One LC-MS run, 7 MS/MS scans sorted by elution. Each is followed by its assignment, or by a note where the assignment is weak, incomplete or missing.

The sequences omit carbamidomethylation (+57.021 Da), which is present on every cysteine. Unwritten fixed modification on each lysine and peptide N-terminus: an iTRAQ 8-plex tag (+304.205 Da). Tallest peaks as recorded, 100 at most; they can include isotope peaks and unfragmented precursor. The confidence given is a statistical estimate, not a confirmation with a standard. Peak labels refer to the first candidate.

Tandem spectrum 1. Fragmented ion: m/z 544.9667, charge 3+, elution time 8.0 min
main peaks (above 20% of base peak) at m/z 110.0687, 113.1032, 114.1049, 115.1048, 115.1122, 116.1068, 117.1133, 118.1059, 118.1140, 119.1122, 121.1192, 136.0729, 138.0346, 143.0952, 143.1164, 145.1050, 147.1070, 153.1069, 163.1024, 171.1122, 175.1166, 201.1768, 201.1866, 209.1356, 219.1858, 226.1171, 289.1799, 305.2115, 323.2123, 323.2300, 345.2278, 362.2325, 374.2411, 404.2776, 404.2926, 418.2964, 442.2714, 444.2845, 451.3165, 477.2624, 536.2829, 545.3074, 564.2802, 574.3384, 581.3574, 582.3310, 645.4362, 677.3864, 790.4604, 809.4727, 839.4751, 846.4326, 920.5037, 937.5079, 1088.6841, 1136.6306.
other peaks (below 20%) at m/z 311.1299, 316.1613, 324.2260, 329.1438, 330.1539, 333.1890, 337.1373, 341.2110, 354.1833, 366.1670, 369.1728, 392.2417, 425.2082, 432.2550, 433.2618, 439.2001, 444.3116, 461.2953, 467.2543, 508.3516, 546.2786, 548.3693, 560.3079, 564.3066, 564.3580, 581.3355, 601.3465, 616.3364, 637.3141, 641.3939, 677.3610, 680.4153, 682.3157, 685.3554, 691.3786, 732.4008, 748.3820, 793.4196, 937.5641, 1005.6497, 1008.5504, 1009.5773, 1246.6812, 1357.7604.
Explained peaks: 175.12 (y1+ +R); 345.23 (y3+ +IG); 432.26 (y4+ +S); 560.31 (y5+ +Q); 362.23 (b1+ +G); 305.21 (whole tag); 113.10 (tag reporter); 114.10 (tag reporter); 115.10 (tag reporter); 115.11 (tag reporter); 116.11 (tag reporter); 117.11 (tag reporter); 118.11 (tag reporter); 118.11 (tag reporter); 119.11 (tag reporter); 121.12 (tag reporter)
Peptide candidates:
1. GQIWINGQSIGR 20%
2. GQIWINGQSLGR 20%
The I/L forms fit the peaks equally well.

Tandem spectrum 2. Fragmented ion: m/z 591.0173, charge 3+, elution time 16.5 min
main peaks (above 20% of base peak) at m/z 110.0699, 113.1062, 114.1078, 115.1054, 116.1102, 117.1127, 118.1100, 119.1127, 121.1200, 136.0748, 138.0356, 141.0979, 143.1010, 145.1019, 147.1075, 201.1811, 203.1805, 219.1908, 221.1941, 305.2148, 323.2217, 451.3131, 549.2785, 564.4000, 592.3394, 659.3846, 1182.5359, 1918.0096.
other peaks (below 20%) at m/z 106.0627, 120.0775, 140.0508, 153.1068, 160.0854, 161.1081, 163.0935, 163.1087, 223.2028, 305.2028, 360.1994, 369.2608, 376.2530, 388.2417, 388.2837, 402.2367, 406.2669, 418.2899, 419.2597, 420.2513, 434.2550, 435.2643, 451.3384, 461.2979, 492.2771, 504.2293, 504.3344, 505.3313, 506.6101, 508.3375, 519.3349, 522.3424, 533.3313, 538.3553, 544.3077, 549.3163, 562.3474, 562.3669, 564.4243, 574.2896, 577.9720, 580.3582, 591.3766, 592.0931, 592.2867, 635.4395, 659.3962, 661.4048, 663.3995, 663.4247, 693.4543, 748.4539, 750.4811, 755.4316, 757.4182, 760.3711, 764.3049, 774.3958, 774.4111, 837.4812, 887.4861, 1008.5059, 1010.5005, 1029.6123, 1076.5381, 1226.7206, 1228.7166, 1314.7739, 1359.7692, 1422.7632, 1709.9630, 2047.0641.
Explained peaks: 451.31 (y1+ +K); 564.40 (y2+ +I); 406.27 (b1+ +T); 505.33 (b2+ +V); 663.40 (b4+ +SA); 1076.54 (b9-H2O+); 305.21 (whole tag); 113.11 (tag reporter); 114.11 (tag reporter); 115.11 (tag reporter); 116.11 (tag reporter); 117.11 (tag reporter); 118.11 (tag reporter); 119.11 (tag reporter); 121.12 (tag reporter)
Peptide candidates:
1. TVSASAADSIIK 80%

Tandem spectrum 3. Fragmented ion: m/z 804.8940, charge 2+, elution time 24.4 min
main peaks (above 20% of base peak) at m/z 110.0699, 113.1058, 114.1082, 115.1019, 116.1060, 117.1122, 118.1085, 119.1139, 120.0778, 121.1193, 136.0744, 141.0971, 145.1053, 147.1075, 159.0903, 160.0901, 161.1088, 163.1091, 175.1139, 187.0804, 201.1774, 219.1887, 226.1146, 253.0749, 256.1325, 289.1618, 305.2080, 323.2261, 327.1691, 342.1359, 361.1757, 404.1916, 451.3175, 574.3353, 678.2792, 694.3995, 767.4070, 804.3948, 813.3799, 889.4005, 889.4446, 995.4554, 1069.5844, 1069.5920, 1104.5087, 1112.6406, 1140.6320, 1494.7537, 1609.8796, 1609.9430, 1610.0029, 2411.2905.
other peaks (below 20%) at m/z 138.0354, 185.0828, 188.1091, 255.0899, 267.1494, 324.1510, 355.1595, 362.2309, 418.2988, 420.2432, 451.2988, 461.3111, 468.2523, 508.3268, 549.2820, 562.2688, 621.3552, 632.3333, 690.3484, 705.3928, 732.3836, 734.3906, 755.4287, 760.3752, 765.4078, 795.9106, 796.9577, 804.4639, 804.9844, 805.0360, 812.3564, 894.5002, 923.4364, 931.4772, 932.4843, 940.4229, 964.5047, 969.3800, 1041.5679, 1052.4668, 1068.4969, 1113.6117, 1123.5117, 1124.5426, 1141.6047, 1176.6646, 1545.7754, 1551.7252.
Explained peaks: no assignments
Peptide candidates: unidentified

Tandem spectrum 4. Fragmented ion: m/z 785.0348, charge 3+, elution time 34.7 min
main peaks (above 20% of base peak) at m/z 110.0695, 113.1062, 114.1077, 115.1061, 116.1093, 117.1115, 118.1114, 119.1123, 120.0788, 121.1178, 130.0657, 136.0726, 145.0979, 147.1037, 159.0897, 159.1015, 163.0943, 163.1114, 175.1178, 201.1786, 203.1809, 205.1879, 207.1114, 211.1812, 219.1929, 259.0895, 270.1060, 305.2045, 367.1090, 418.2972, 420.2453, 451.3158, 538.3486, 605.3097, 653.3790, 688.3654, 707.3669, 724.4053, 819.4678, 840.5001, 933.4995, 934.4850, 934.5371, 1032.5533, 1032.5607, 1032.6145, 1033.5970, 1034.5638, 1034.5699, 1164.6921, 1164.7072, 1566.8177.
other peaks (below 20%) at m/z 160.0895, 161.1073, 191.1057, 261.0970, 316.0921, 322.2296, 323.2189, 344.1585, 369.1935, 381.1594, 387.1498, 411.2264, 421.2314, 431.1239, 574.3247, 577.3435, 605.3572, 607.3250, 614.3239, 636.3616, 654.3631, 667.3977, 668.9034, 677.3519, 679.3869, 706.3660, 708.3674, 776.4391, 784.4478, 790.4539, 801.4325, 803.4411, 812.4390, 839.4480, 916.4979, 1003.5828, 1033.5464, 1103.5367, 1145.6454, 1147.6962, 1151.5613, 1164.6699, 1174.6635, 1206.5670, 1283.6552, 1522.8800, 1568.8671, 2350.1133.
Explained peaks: no assignments
Peptide candidates: unassigned

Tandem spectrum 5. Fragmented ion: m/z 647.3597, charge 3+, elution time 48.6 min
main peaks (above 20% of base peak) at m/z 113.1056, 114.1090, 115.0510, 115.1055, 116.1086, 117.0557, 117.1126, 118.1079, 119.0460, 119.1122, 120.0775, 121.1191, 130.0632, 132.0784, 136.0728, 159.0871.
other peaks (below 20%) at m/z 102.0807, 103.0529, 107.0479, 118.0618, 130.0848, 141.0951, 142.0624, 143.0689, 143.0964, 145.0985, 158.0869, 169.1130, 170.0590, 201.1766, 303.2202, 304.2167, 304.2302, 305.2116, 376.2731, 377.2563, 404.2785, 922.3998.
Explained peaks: no assignments
Peptide candidates: unknown

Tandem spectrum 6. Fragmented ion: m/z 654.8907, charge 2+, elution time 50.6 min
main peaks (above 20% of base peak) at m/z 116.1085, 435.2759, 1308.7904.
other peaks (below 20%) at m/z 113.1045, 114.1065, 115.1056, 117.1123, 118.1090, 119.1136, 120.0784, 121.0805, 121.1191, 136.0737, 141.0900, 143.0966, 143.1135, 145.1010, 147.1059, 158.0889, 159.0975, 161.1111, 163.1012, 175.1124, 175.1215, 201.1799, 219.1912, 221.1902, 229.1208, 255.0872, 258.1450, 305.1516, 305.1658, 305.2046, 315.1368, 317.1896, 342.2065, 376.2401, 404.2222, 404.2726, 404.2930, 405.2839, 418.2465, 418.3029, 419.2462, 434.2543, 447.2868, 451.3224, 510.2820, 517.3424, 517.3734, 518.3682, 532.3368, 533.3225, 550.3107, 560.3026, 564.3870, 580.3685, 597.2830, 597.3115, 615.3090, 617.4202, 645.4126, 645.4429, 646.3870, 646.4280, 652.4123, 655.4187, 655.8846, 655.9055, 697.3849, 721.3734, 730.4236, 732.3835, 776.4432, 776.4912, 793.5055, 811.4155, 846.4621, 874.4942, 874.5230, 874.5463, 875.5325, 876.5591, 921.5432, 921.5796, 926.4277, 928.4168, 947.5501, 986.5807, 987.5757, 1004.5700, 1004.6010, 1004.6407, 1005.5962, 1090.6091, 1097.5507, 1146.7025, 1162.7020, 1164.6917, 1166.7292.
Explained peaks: no assignments
Peptide candidates: no confident match

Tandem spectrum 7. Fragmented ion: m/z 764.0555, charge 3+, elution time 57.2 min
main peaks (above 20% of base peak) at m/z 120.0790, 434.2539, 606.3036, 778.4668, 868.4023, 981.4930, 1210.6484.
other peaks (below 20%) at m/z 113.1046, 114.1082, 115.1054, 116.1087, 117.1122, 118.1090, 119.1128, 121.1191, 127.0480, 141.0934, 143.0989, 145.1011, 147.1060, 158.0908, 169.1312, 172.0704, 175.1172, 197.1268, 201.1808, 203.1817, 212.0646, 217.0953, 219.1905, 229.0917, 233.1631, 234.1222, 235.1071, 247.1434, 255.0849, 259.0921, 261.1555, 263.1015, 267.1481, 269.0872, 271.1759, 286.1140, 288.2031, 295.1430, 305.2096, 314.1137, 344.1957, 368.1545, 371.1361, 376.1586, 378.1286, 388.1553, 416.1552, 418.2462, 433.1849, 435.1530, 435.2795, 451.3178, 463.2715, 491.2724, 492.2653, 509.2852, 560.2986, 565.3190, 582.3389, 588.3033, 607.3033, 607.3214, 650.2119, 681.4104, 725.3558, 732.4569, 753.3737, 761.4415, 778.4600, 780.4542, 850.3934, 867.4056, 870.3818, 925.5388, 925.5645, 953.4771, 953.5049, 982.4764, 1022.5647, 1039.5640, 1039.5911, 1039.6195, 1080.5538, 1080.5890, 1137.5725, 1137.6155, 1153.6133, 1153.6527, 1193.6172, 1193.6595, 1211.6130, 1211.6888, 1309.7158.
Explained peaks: no assignments
Peptide candidates: no confident match

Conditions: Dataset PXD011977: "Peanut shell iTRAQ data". Species: Arachis hypogaea. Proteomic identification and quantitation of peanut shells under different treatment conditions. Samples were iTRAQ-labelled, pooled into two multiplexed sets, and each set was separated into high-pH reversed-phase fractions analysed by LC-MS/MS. The sample: run type: fraction series; material: shell; extract: high-pH reversed-phase peptide fraction; itraq channels: mixed treatment conditions. Peptides were generated by digestion with trypsin. Instrument for these spectra: TripleTOF 5600.